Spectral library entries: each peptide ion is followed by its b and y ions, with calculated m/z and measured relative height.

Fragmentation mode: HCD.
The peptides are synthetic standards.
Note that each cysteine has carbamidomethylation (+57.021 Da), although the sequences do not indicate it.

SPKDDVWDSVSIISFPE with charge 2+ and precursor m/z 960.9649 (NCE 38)
148.060 4 y1
185.092 2 b2
245.113 100 y2
313.187 2 b3
392.182 6 y3
428.214 3 b4
472.211 3 b8++
515.727 5 b9++
543.241 5 b5
608.778 2 b11++
642.309 15 b6
828.389 7 b7
943.416 9 b8
1030.448 7 b9
1129.516 5 b10
1216.548 5 b11
1329.632 2 b12

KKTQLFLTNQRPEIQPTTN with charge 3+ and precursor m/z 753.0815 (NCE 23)
129.102 2 b2++
133.061 14 y1
234.108 21 y2
335.156 1 y3
432.209 35 y4
560.267 3 y5
599.388 1 b5
679.899 6 b11++
792.946 3 b13++
849.489 16 b14++
859.540 1 b7
913.518 100 b15++
962.044 2 b16++
1012.568 20 b17++
1063.092 12 b18++

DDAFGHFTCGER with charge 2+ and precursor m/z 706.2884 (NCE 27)
175.119 16 y1
231.061 16 b2
302.098 49 b3
361.183 14 y3
453.698 53 y7++
482.209 45 y8++
506.188 5 b5
521.214 10 y4
555.743 51 y9++
591.261 100 y10++
622.261 42 y5
643.247 33 b6
648.775 49 y11++
769.330 77 y6
790.315 23 b7
906.389 37 y7
963.410 99 y8
1051.394 6 b9
1110.479 14 y9
1237.458 12 b11

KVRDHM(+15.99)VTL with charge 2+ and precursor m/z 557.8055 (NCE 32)
132.102 4 y1
233.150 39 y2
318.682 6 b5++
332.218 5 y3
384.272 6 b3
392.200 100 b6++
441.734 98 b7++
479.253 5 y4
492.258 61 b8++
499.299 32 b4
616.312 8 y5
636.358 32 b5
783.393 20 b6
882.461 12 b7
887.440 5 y7
986.509 4 y8

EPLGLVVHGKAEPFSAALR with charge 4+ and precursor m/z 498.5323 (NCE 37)
175.119 28 y1
288.203 7 y2
359.240 29 y3
381.219 11 y7++
428.567 8 y12+++
430.277 34 y4
517.309 100 y5
545.306 4 y10++
551.324 5 b11++
573.817 7 y11++
642.346 30 y12++
664.378 30 y6
691.881 8 y13++
741.415 6 y14++
761.430 53 y7
826.468 7 y16++
890.473 6 y8
961.510 18 y9
1089.605 4 y10
1146.627 21 y11

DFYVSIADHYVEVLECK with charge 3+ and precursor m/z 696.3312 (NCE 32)
147.113 20 y1
263.103 88 b2
307.143 83 y2
426.166 51 b3
436.186 22 y3
520.260 5 y8++
525.234 10 b4
549.270 32 y4
588.790 22 y9++
646.303 12 y10++
648.339 24 y5
681.822 24 y11++
738.364 22 y12++
777.381 24 y6
781.880 100 y13++
831.414 71 y14++
876.450 27 y7
912.945 49 y15++
1039.513 34 y8
1048.473 7 b9
1176.572 15 y9
1291.599 17 y10
1362.636 15 y11
1562.752 7 y13

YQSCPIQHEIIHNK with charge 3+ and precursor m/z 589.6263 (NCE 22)
261.156 1 y2
292.129 25 b2
379.161 2 b3
614.844 9 y10++
694.859 6 y11++
738.375 100 y12++
802.404 5 y13++

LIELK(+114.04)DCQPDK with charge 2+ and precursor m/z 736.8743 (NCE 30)
147.113 17 y1
227.175 77 b2
262.140 10 y2
356.218 62 b3
359.193 100 y3
469.302 7 b4
487.251 7 y4
502.727 22 y7++
559.269 38 y8++
623.790 29 y9++
647.282 45 y5
680.332 32 y10++
711.440 11 b5
762.309 86 y6
826.467 6 b6
1004.447 80 y7
1114.556 14 b8
1117.531 67 y8
1246.573 94 y9
1359.657 5 y10

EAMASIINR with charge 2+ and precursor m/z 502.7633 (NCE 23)
175.119 7 y1
201.087 26 b2
289.162 20 y2
332.127 14 b3
337.203 6 y6++
402.246 56 y3
402.723 26 y7++
403.165 7 b4
438.242 1 y8++
490.197 3 b5
515.330 37 y4
602.362 100 y5
673.399 66 y6
804.440 34 y7
875.477 3 y8

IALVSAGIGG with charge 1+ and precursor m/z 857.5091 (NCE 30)
133.061 1 y2
185.128 53 b2
246.145 9 y3
298.213 100 b3
303.166 8 y4
374.203 8 y5
397.281 20 b4
461.235 16 y6
484.313 9 b5
555.350 11 b6
560.304 5 y7
612.372 58 b7
725.456 9 b8
782.477 2 b9

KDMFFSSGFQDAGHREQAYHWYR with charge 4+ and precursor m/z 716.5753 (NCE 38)
175.119 100 y1
244.129 28 b2
331.164 16 y4++
338.182 21 y2
375.170 12 b3
522.238 27 b4
524.262 45 y3
525.252 24 y12+++
654.815 6 y9++
655.303 9 y15+++
661.320 30 y4
669.307 14 b5
723.345 15 y10++
751.855 38 y11++
756.339 7 b6
787.374 92 y12++
824.384 14 y5
844.887 59 y13++
900.392 33 b8
908.917 30 y14++
1010.962 19 y16++
1023.480 10 y7
1054.478 15 y17++
1097.994 17 y18++
1152.522 9 y8

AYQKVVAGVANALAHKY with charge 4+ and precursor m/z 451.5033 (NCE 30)
182.081 17 y1
224.121 3 y3++
235.108 45 b2
259.640 6 y4++
295.668 7 b5++
296.496 1 y8+++
310.176 59 y2
316.182 12 y5++
329.519 5 y9+++
345.203 6 b6++
351.700 13 y6++
363.166 30 b3
372.205 5 y11+++
405.228 2 y12+++
408.722 30 y7++
444.240 100 y8++
447.235 47 y3
458.766 10 b9++
480.949 5 y14+++
491.261 21 b4
493.775 27 y9++
494.285 16 b10++
518.272 85 y4
522.285 95 y10++
523.635 6 y15+++
551.306 5 b11++
557.804 85 y11++
577.990 13 y16+++
586.825 6 b12++
590.330 75 b5
607.338 18 y12++
631.356 38 y5
656.872 10 y13++
689.398 23 b6
702.393 30 y6
720.920 8 y14++
747.415 3 b15++
760.435 4 b7
816.436 35 y7
817.457 27 b8
887.473 41 y8
916.525 5 b9
986.542 2 y9
987.562 4 b10
1043.563 6 y10
1114.600 4 y11